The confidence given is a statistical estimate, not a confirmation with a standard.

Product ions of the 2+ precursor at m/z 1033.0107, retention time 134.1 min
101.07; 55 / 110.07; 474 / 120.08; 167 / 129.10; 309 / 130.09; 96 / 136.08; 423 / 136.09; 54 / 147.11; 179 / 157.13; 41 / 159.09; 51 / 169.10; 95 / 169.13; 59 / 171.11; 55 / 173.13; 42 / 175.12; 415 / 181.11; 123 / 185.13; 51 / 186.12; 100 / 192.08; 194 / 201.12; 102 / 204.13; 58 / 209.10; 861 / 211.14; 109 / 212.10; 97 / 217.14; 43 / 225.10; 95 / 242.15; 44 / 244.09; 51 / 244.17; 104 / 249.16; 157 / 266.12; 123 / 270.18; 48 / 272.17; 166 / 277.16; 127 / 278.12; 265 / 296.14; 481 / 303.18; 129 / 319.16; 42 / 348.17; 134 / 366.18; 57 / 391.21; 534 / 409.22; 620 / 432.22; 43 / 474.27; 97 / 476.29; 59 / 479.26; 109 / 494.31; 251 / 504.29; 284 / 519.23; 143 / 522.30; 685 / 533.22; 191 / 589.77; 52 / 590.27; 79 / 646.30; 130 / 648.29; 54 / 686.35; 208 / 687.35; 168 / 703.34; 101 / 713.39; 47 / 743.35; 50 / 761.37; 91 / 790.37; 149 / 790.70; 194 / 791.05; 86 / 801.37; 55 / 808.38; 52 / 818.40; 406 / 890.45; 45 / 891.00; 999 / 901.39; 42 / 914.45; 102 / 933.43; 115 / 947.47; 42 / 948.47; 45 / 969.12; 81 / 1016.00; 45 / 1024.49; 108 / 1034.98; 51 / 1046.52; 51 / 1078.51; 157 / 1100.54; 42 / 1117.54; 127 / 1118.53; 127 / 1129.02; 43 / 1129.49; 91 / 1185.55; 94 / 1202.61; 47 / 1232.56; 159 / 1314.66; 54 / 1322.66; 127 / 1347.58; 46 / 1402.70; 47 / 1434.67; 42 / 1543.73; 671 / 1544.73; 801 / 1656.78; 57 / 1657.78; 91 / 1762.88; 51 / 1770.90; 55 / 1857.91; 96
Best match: AHSLLPVDDAIN(+0.98)GLSEEQR
Conf.: secure
Other contenders: -
Chemical formula: C87H141N25O33 | Monoisotopic mass: 2064.0124 Da | Error: -2.7 ppm | Intensity explained: 55% | Cleavages seen: 15 of 18 | Precursor neutral mass: 2064.007 Da
Identified fragments: 175.12 (y1), 303.18 (y2), 432.22 (y3), 648.29 (y5), 761.37 (y6), 818.40 (y7), 933.43 (y8), 1046.52 (y9), 1117.54 (y10), 1232.56 (y11), 1347.58 (y12), 1543.73 (y14), 1656.78 (y15), 209.10 (b2), 296.14 (b3), 409.22 (b4), 522.30 (b5), 948.47 (b9), 1762.88 (b17), 801.37 (y7-NH3), 1100.54 (y10-NH3), 278.12 (b3-H2O), 391.21 (b4-H2O), 504.29 (b5-H2O), 181.11 (a2), 494.31 (a5), 1024.49 (prec-NH3(2+)), 157.13 (internal-AI-CO), 171.11 (internal-GL), 173.13 (internal-SL-CO), 185.13 (internal-AI), 201.12 (internal-SL), 211.14 (internal-LP), 225.10 (internal-HS), 101.07 (imm Q), 110.07 (imm H), 1118.53 (y10 M+1), 1544.73 (y14 M+1), 1657.78 (y15 M+1)

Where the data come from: Derived from Homo sapiens. Recorded for this sample: method: Q Exactive, LC-MS/MS. The enzyme used for digestion was trypsin. Frag. method: HCD.